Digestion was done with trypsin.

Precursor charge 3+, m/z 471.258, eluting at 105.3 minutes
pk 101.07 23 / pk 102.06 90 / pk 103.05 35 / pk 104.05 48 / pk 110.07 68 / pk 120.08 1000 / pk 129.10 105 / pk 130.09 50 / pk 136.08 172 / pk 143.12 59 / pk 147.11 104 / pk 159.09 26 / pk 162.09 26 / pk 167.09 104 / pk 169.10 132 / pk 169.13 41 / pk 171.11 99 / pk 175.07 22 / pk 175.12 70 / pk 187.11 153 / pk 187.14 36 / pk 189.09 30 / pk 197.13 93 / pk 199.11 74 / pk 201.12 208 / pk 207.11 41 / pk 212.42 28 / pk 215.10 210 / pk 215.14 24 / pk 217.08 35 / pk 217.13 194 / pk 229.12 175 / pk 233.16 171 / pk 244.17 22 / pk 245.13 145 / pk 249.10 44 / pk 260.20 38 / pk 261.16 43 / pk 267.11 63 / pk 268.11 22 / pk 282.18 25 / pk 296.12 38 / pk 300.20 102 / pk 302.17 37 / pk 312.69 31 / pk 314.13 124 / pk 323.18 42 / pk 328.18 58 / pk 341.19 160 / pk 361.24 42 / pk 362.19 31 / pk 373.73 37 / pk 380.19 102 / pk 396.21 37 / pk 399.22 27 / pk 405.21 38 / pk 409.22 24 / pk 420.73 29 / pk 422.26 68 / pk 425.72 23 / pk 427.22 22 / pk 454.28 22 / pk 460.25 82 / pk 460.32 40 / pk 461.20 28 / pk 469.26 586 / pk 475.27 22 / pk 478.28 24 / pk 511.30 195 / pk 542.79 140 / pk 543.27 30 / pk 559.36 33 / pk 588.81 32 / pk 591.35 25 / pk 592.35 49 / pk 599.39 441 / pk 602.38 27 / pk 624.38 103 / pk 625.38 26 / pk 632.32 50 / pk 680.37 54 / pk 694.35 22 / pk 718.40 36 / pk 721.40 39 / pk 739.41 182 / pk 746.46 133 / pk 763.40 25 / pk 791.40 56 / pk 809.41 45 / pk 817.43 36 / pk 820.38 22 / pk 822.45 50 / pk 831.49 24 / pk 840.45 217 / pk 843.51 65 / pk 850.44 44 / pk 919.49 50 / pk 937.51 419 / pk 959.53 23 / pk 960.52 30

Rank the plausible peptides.
VDLFPTDIGLH[Carbamidomethyl]K
Confidence: strong

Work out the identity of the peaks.
F immonium: 120.08
y8^2+: 469.26
y8: 937.51
y7: 840.45
b2: 215.10
internal DL-28: 201.12
y4: 511.30
internal FP-28: 217.13
y6: 739.41
internal DL: 229.12
internal LF-28: 233.16
y2: 341.19
a2: 187.11
internal FP: 245.13
y9^2+: 542.79
internal PTD: 314.13
y1-18: 129.10
y1: 147.11
y5: 624.38
a3: 300.20
internal IG: 171.11
y8-18^2+: 460.25
internal PT: 199.11
H immonium: 110.07
internal IG-28: 143.12
b3: 328.18
y7-18: 822.45
y1-17: 130.09
y8-18: 919.49
internal LF: 261.16
y2-18: 323.18
y6-18: 721.40
internal PTD-18: 296.12
internal TD: 217.08
y5^2+: 312.69
internal TD-28: 189.09
y7^2+: 420.73
internal FPTD: 461.20
internal DIGL: 399.22
internal IGLH[Carbamidomethyl]: 478.28
y3: 454.28
internal PTDI: 427.22

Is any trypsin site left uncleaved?
The peptide contains none.

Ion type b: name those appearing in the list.
b2 and b3.

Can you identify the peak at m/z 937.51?
The peak at m/z 937.51 is the ion y8, which here means the last 8 residues (PTDIGLHK), charge 1+.